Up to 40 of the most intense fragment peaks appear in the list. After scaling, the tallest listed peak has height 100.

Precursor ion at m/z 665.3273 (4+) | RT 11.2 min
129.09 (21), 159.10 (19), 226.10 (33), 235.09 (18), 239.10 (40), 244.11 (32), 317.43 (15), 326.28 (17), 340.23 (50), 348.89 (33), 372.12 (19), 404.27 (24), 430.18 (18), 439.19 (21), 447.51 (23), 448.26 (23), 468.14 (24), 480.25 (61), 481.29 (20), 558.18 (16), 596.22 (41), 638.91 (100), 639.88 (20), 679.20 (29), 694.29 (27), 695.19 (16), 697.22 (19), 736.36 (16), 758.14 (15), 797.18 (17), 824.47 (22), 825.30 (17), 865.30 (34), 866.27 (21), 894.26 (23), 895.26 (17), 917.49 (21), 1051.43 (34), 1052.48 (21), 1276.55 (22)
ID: THTQQTQSVDQQPQSVEQQPHVK, 99%
Modified residues: none
Elemental formula: C110H176N36O41
Monoisotopic mass: 2657.2794 Da
Error: +0.3 ppm
Share of listed intensity explained: 63%
Cleavages seen: 12 of 22
Protein's organism: Drosophila melanogaster
Assignments:
- y1-18, 129.09
- b4^2+, 235.09
- b2, 239.10
- b3, 340.23
- b6^2+, 348.89
- b4, 468.14
- y4, 480.25
- y4 13C, 481.29
- b5, 596.22
- y11^2+, 638.91
- b6-18, 679.20
- b6, 697.22
- y6, 736.36
- y14^2+, 824.47
- y7, 865.30
- y7 13C, 866.27
- b8-18, 894.26
- y16^2+, 917.49
- y9, 1051.43
- y9 13C, 1052.48
- y11, 1276.55

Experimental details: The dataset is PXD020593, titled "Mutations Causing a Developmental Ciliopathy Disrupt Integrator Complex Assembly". The study covers Drosophila melanogaster and Homo sapiens. Recorded for this sample: strain: S2. Enzyme used for proteolysis: trypsin. Acquisition was done on Orbitrap Fusion. Fragments were measured at unit resolution, so match them within 0.5 m/z.